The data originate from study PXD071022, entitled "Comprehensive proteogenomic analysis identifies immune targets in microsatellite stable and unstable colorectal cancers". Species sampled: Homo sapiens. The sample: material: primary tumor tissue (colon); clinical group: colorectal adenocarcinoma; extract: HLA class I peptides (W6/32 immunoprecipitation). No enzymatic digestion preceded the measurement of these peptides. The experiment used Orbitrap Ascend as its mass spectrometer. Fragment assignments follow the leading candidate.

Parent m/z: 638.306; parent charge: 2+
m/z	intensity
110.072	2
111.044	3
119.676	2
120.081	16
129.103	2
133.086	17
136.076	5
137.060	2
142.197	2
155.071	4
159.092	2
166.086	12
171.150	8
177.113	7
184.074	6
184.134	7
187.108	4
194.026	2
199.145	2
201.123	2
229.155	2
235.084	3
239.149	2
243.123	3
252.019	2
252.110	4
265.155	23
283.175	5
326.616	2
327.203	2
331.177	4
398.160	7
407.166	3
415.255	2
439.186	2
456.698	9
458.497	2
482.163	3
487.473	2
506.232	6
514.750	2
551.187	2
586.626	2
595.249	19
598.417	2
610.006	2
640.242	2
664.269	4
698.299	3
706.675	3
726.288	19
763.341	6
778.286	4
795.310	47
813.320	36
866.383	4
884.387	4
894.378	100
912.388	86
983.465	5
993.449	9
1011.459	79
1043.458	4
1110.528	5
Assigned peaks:
166.086  y1
265.155  y2
252.110  b2
482.163  b4
595.249  b5
726.288  b6
813.320  b7
407.166  b7 2+
912.388  b8
456.698  b8 2+
1011.459  b9
506.232  b9 2+
1110.528  b10
235.084  b2-NH3
795.310  b7-H2O
398.160  b7-H2O 2+
894.378  b8-H2O
993.449  b9-H2O
983.465  a9
171.150  internal VV-CO
187.108  internal SV
199.145  internal VV
110.072  Imm-H
120.081  Imm-F
Candidates, best first:
  NHDDLMSVVVF (0.99)
Modifications: none
Monoisotopic mass: 1274.5965 Da
Protein: Bridge-like lipid transfer protein family member 3B (BLTP3B, A0JNW5)
Observed mass: 1274.597 Da
Order not fixed by the main ion series: N1-H2